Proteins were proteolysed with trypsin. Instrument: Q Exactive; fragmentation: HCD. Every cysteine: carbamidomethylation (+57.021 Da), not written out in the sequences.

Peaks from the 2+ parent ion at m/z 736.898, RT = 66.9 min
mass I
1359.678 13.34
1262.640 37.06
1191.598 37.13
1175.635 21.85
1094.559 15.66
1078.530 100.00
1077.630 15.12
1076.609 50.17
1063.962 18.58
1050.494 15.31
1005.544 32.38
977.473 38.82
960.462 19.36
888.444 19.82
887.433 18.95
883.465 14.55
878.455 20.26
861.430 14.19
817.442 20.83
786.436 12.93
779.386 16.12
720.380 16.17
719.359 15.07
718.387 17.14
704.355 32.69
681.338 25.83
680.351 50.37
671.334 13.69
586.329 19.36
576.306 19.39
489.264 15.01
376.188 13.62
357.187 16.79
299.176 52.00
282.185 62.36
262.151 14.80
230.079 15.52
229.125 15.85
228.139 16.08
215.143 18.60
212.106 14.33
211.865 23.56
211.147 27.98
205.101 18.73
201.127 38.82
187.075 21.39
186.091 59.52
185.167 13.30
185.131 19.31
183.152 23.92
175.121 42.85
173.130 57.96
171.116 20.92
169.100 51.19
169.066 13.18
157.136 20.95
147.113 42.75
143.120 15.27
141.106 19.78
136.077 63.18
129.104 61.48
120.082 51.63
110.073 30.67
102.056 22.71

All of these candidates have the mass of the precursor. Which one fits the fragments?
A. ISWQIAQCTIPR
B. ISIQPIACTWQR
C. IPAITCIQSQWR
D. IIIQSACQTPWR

C

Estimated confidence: 99%
Fragment annotation: 175.12 y1; 183.15 a2; 211.15 b2; 282.19 b3; 489.26 y3; 576.31 y4; 671.33 y11-H2O++; 680.35 y11++; 704.36 y5; 817.44 y6; 960.46 y7-NH3; 977.47 y7; 1078.53 y8; 1094.56 b10-H2O; 1191.60 y9; 1262.64 y10; 1359.68 y11